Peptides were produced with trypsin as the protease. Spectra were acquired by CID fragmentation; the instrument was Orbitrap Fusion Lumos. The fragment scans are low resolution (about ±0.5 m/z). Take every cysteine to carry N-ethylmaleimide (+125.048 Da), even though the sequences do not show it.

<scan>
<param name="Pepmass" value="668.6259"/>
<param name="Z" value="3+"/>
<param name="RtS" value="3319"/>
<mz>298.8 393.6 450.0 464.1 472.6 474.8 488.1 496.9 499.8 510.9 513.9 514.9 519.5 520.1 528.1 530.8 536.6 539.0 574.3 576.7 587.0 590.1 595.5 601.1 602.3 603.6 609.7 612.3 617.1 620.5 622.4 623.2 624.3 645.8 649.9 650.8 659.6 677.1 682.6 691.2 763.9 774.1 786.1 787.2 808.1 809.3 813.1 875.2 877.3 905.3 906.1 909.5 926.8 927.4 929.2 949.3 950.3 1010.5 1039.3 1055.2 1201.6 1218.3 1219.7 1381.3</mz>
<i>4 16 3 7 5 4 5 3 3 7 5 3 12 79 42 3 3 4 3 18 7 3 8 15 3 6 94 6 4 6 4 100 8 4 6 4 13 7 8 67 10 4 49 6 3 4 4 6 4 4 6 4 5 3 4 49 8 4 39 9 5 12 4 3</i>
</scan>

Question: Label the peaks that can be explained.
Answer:
623.2 y5
786.1 y6
393.6 y6++
949.3 y7
539.0 y8++
617.1 b5
763.9 b6
464.1 b7++
1055.2 b8
528.1 b8++
1218.3 b9
609.7 b9++
1381.3 b10
691.2 b10++
929.2 b14++
519.5 b8-NH3++ or b8-H2O++
624.3 y5 M+1
787.2 y6 M+1
950.3 y7 M+1

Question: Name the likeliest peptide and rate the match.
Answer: GQYHMFYQYYPYESK
Certainty: 0.99